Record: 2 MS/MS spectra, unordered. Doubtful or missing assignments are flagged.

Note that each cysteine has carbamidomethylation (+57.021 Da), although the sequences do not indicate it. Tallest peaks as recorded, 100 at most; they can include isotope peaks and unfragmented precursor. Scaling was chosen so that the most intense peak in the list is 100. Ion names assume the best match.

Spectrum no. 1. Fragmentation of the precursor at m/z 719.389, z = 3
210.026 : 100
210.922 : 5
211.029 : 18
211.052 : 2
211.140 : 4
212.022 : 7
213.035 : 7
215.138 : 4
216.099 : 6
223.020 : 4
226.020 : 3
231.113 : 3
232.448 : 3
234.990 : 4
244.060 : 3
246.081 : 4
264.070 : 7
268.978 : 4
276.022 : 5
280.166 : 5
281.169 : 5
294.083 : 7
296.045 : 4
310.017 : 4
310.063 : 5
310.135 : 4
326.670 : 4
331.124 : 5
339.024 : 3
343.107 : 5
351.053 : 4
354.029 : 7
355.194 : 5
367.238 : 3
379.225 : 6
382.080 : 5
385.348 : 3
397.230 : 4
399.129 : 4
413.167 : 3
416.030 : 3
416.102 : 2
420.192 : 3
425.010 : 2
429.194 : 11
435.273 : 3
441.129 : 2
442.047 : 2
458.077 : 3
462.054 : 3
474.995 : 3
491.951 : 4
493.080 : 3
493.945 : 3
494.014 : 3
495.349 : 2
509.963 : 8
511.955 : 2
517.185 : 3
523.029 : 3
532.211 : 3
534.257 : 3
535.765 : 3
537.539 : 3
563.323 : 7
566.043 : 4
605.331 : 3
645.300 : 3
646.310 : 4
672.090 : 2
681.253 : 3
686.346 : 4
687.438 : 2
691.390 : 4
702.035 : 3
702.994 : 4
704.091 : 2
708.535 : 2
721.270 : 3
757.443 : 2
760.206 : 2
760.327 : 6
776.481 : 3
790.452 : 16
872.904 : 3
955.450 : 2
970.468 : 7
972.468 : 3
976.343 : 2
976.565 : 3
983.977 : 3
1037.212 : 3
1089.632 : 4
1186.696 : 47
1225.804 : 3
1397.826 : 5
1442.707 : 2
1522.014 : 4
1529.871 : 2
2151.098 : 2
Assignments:
- 216.099: b(2)+
- 435.273: y(3)+
- 532.211: b(5)+
- 563.323: y(4)+
- 645.300: b(6)+
- 691.390: y(5)+
- 760.327: b(7)+
- 790.452: y(6)+
- 970.468: b(9)+
- 976.565: y(8)+
- 1089.632: y(9)+
- 1186.696: y(10)+
Proposed peptide: NTANMIDPLPLSVVQQFIR
Match confidence: firm
Precursor neutral mass: 2155.145 Da

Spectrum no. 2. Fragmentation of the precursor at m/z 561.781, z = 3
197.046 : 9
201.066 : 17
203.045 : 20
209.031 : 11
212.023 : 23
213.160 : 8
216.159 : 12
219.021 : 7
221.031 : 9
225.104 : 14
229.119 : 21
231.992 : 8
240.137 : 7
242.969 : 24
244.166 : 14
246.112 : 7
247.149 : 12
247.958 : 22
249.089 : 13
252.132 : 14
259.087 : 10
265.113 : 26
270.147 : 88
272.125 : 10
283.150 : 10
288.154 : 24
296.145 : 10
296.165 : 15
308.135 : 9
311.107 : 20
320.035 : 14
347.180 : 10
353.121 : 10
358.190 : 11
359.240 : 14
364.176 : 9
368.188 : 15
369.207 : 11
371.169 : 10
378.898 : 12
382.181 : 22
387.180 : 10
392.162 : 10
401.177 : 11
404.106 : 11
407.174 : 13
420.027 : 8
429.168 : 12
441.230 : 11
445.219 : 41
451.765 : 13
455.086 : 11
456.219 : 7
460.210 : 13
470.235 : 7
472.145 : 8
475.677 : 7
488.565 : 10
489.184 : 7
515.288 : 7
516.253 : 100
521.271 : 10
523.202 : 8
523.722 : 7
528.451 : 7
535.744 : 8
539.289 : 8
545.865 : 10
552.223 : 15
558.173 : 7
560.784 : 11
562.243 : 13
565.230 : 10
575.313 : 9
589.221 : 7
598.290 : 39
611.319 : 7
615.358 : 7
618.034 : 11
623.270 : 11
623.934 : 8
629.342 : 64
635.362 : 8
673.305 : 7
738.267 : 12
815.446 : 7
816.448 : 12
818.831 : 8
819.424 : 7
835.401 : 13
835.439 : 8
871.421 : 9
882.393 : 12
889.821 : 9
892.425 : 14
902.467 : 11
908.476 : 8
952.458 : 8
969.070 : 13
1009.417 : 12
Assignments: no ion series assigned
Proposed peptide: no reliable match
Precursor neutral mass: 1682.321 Da

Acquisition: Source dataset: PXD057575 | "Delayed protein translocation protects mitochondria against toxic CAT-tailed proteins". The sample was obtained from Saccharomyces cerevisiae. GFP-Trap magnetic bead immunoprecipitation of NS-mtGFP from yeast lysates, two-step on-bead trypsin digest, C18 stage tips; nano-LC (Acclaim PepMap C18, 50 cm, 360 min gradient) on Impact II Q-TOF, data-dependent MS/MS. Protein cleavage by trypsin. Instrument for these spectra: impact II. Multiply charged fragments may be listed at their singly charged m/z, since the data were charge-deconvoluted.